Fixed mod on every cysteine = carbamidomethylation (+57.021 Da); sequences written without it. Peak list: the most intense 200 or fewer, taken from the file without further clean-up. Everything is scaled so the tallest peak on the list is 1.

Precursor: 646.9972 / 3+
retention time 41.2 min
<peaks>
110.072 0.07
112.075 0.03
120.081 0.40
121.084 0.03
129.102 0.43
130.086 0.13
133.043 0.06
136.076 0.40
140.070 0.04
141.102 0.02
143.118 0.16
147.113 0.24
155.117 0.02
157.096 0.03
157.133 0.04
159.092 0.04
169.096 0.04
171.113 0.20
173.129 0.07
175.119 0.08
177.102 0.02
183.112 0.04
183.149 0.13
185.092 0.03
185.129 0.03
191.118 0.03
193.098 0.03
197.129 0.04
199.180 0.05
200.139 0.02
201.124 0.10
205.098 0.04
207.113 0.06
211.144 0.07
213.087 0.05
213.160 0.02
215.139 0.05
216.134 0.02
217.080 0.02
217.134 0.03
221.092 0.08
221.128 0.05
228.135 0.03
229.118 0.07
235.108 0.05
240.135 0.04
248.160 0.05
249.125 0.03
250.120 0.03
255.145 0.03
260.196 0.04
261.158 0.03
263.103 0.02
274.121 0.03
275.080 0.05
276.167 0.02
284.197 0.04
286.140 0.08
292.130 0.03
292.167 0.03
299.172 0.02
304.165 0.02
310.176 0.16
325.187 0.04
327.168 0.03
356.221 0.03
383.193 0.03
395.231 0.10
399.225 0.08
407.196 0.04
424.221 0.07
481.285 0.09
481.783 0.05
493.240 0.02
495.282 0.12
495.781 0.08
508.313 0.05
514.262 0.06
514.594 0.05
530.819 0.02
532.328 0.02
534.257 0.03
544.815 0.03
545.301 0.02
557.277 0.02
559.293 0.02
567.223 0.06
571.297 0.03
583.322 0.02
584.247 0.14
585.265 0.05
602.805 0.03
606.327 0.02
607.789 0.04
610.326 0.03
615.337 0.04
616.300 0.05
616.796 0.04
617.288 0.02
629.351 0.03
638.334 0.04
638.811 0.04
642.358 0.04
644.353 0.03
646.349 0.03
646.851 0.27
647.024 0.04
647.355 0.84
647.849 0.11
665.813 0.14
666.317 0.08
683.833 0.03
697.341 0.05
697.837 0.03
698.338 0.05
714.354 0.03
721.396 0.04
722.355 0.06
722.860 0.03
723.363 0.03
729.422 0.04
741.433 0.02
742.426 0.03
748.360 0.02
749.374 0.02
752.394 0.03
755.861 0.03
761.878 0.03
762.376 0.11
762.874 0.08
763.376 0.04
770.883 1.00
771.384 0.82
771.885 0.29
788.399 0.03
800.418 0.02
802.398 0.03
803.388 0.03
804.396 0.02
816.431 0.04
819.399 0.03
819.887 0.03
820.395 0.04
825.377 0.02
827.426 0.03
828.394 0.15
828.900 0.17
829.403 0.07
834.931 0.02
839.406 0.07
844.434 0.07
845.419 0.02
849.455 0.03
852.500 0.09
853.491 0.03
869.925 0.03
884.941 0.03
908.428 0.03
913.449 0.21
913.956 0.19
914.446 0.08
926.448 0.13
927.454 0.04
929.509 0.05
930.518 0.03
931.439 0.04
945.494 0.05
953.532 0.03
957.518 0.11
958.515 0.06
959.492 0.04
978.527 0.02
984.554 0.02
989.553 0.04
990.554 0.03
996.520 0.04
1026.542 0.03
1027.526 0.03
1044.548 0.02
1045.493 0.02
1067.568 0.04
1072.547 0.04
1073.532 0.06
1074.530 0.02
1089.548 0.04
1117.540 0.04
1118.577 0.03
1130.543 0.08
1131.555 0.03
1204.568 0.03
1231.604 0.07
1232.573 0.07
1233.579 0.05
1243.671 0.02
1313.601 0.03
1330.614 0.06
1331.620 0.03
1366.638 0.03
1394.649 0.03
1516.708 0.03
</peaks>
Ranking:
- LGIDPINERSFICNYK (confidence 99%)
Mods: only the fixed ones; Molecular formula: C86H135N23O26S; Precursor mass error: +1.5 ppm; Intensity explained: 53%; Cleavages seen: 12 of 15; Measured neutral mass: 1937.970 Da
Assignments: 120.081 is imm. F, 121.084 is imm. F 13C, 129.102 is y1-H2O, 130.086 is y1-NH3, 133.043 is imm. C(cam), 136.076 is imm. Y, 143.118 is a2, 147.113 is y1, 171.113 is b2, 183.149 is int(PI-CO), 185.092 is int(DP-CO), 200.139 is int(IN-CO), 201.124 is int(ID-CO), 207.113 is int(SF-CO), 211.144 is int(PI), 213.087 is int(DP), 228.135 is int(IN), 229.118 is int(ID), 235.108 is int(SF), 261.158 is int(FI), 274.121 is int(IC), 275.080 is int(CN), 284.197 is b3, 286.140 is int(GID), 292.167 is y2-H2O, 310.176 is y2, 325.187 is int(PIN), 383.193 is int(GIDP), 399.225 is b4, 407.196 is y3-NH3, 424.221 is y3, 567.223 is y4-NH3, 584.247 is y4, 665.813 is y10(2+), 666.317 is y10(2+) 13C, 697.341 is y5, 722.355 is y11(2+), 722.860 is y11(2+) 13C, 723.363 is y11(2+) 13C2, 749.374 is b13-H2O(2+), 761.878 is y12-H2O(2+), 762.376 is y12-NH3(2+), 762.874 is y12-NH3(2+) 13C, 763.376 is y12-NH3(2+) 13C2, 770.883 is y12(2+), 771.384 is y12(2+) 13C, 771.885 is y12(2+) 13C2, 819.399 is y13-H2O(2+), 819.887 is y13-NH3(2+), 820.395 is y13-NH3(2+) 13C, 828.394 is y13(2+), 828.900 is y13(2+) 13C, 829.403 is y13(2+) 13C2, 884.941 is y14(2+), 913.449 is y15(2+), 913.956 is y15(2+) 13C, 931.439 is y7, 1313.601 is y10-NH3, 1330.614 is y10, 1331.620 is y10 13C

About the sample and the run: The sample: run type: standard. The data were collected using HCD fragmentation. The sample consists of synthetic peptides.